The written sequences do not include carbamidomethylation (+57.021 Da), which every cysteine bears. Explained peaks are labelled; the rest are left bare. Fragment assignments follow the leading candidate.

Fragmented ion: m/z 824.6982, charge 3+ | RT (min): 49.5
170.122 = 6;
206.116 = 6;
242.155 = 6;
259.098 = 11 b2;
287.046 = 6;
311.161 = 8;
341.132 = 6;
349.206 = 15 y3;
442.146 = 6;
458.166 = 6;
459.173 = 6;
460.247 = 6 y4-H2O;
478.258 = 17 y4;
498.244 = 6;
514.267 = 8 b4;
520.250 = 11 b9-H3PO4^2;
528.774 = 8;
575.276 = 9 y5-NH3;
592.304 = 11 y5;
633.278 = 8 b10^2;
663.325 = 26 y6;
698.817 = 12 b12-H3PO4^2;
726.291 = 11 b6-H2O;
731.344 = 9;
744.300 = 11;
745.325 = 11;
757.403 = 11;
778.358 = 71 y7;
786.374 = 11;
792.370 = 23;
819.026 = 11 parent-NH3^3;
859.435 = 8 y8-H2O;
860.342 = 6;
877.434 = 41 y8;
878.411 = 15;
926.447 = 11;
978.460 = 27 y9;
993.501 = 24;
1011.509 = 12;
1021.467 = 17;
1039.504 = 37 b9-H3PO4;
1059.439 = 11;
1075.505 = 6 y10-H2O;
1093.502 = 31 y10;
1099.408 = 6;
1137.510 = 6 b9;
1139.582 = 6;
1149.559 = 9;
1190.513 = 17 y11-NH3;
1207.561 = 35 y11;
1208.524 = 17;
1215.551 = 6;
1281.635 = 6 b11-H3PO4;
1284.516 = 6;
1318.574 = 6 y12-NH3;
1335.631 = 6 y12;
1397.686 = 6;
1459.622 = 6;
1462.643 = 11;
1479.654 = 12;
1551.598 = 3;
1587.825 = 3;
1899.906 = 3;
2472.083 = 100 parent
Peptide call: EEVRDDIS[+79.9663]LQNDTVDANETTK - near certain, 99%
Mods: phosphorylation on S8; Molecular formula: C96H159N28O46P; Mass error: +1.1 ppm; Matched intensity: 62%; Measured neutral mass: 2471.073 Da; Order not shown by the fragments: V3-R4, D5-L9, T19-K21

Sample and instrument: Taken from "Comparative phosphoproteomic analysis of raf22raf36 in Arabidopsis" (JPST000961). The sample was taken from Arabidopsis thaliana. Phosphopeptide-enriched protein digests from Arabidopsis plants analysed by LC-MS/MS on a TripleTOF 5600. Digested with trypsin. The spectra were recorded on TripleTOF 5600.